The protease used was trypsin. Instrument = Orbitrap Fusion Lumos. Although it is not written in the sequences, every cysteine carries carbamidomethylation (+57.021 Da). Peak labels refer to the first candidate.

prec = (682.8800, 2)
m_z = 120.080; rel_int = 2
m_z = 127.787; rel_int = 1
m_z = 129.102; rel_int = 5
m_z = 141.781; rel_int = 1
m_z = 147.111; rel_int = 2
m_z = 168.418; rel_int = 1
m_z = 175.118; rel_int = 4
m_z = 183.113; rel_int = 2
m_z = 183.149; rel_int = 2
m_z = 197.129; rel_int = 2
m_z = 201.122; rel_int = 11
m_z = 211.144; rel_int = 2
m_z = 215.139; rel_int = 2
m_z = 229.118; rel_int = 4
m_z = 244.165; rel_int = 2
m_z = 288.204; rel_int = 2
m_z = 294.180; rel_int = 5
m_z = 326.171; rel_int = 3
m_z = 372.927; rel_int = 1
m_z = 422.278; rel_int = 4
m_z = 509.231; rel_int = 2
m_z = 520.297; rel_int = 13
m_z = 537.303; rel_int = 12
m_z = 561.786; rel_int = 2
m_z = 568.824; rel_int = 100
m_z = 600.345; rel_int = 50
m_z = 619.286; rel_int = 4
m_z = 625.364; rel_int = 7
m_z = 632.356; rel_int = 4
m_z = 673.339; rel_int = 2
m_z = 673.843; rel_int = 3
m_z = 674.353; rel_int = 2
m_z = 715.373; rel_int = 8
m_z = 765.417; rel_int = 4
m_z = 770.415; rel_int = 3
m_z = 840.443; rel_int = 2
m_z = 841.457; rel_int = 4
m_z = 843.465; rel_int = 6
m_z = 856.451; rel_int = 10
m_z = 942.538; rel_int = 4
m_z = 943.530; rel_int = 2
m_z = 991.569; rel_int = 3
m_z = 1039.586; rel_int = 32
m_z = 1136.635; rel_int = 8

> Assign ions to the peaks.
175.118  y1
600.345  y6
715.373  y7
843.465  y8
942.538  y9
1039.586  y10
520.297  y10++
1136.635  y11
568.824  y11++
625.364  y12++
229.118  b2
326.171  b3
765.417  b7
201.122  a2
183.149  int LP-CO
197.129  int PV
211.144  int LP
294.180  int PPV
422.278  int PPVK
537.303  int PPVKD

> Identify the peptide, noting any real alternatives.
1) DLPPVKDPGALSR (0.99)